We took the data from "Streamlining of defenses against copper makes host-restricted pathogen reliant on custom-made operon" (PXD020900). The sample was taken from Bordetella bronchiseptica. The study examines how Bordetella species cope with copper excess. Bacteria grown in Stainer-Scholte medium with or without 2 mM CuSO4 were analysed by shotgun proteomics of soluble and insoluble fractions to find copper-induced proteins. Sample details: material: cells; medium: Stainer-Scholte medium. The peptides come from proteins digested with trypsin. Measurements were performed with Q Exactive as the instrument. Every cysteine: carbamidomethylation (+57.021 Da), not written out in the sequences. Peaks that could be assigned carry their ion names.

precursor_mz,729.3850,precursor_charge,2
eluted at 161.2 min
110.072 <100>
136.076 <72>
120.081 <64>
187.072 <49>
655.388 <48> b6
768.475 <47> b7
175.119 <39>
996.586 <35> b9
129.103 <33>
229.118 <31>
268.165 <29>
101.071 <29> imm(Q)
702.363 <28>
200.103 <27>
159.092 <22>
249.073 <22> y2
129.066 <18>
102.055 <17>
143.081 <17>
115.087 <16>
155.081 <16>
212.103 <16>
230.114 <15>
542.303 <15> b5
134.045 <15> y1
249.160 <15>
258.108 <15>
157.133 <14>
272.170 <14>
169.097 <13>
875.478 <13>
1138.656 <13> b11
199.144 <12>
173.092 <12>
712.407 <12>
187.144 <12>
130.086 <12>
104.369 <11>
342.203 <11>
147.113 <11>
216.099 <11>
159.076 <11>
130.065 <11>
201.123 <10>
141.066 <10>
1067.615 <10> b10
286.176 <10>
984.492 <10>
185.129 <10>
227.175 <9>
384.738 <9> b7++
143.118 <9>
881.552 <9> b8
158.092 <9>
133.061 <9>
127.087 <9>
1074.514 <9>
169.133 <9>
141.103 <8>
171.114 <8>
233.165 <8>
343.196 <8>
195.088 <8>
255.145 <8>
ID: RGTQVLLLDAAADD
Match confidence: high, 99%
Molecular formula: C61H104N18O23 | Calculated monoisotopic mass: 1456.7522 Da | Mass error: +2.2 ppm | Intensity explained: 20% | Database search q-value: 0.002